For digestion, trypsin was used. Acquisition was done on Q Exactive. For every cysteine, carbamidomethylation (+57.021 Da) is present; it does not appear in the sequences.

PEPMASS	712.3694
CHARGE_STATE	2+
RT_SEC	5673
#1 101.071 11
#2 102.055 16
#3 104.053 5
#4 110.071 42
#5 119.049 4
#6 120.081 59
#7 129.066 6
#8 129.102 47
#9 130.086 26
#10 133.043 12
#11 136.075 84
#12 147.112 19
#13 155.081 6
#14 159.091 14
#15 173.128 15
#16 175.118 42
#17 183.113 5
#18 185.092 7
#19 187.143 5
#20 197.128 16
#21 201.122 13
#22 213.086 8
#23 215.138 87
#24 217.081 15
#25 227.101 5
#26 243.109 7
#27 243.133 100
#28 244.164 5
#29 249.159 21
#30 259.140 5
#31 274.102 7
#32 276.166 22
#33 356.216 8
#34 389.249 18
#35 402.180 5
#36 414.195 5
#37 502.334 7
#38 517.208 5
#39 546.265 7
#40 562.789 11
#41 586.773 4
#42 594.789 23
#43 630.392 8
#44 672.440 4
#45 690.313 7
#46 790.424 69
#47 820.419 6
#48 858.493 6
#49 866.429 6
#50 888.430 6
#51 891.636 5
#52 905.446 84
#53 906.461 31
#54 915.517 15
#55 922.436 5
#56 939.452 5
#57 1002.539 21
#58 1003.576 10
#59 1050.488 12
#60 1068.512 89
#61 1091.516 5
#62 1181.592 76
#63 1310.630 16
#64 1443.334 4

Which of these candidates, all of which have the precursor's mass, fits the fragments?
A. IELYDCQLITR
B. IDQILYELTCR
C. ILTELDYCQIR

Option A. Looking at matched b and y ions, we get 12 for A, 2 for B and 2 for C.

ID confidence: almost certain, 99%
Fragment ions:
y1 +R 175.118
y2 +T 276.166
y3 +I 389.249
y4 +L 502.334
y5 +Q 630.392
y6 +C 790.424
y7 +D 905.446
y8 +Y 1068.512
y9 +L 1181.592
y10 +E 1310.630
b2 +IE 243.133
b3 +L 356.216
y2-NH3 259.140
a2 215.138
int CQL 402.180
int DCQL 517.208
imm(Q) 101.071
imm(E) 102.055
imm(C(cam)) 133.043
imm(Y) 136.075